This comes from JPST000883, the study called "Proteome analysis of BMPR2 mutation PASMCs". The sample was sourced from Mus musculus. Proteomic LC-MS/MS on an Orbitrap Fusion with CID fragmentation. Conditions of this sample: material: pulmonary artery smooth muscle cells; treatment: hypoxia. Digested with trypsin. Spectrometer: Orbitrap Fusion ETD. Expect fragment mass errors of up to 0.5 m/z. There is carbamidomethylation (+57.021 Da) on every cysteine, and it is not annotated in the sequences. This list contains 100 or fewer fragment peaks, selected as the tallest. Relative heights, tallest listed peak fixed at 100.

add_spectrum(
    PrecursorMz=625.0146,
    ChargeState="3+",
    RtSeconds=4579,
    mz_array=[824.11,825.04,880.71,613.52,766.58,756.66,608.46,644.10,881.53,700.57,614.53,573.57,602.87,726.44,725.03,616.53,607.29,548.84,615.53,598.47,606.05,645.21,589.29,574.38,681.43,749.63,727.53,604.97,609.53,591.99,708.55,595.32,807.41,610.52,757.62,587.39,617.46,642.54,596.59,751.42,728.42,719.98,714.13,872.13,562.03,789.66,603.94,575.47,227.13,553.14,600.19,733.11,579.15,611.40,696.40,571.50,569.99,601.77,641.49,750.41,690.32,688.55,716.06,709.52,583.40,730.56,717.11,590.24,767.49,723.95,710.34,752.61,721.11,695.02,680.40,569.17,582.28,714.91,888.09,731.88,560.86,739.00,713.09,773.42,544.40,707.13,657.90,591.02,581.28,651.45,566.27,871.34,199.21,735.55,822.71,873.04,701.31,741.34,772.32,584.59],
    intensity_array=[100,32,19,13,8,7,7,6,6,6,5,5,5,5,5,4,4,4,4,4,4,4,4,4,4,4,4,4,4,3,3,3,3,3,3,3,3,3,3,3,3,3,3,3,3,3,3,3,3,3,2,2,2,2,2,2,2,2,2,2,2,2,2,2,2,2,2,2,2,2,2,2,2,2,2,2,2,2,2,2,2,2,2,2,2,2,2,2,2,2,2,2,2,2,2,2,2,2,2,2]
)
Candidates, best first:
1. LLSGSWISFRIMAHVR, 0.99
Modified residues: none
Calculated monoisotopic mass: 1872.0192 Da
Precursor error: +1.5 ppm
From protein: Glycine receptor subunit alpha-3 (Glra3, G5E811)
Residues: 6-21
Organism: Mus musculus
Precursor neutral mass: 1872.022 Da
Order not fixed by the main ion series: S3-R10, M12-R16
Annotated peaks:
* 227.13 = b_2
* 613.52 = y_5
* 614.53 = y_5 M+1
* 726.44 = y_6
* 824.11 = y_14^2+
* 880.71 = y_15^2+